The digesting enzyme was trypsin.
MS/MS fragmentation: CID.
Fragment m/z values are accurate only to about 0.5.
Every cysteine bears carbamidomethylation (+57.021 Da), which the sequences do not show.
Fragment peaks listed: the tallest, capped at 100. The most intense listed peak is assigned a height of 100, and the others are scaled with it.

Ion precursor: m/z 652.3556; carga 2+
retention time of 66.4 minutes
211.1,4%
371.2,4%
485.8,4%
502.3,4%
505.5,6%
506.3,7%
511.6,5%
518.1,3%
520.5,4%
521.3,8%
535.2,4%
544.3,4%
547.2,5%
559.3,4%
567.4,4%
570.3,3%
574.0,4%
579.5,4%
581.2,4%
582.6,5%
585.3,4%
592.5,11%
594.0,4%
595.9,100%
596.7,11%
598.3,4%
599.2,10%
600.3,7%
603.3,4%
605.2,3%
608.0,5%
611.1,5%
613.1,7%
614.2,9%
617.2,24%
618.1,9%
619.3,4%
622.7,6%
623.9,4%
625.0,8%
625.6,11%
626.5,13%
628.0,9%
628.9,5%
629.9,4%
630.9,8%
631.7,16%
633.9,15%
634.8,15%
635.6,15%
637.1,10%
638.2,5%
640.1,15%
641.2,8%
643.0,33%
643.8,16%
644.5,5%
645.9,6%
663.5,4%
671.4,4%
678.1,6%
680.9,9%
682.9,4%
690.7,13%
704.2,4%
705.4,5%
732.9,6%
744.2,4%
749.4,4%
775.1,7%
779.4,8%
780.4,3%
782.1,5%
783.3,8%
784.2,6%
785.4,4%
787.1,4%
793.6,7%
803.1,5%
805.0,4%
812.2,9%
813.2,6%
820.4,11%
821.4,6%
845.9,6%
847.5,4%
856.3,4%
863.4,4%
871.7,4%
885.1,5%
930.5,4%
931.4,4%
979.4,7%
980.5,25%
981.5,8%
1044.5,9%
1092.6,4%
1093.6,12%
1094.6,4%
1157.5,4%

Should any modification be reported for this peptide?
No, none.

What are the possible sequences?
IPICDIAFNLK
Posterior probability: 99%
Other possibilities: none close

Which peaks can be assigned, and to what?
b2 (211.1); y4 (521.3); b5-H2O (581.2); y10^2 (595.9); b5 (599.2); precursor-H2O^2 (643.0); y6 (705.4); b7 (783.3); y7 (820.4); y7 13C (821.4); b8 (930.5); y8 (980.5); y8 13C (981.5); b9 (1044.5); y9 (1093.6); y9 13C (1094.6); b10 (1157.5)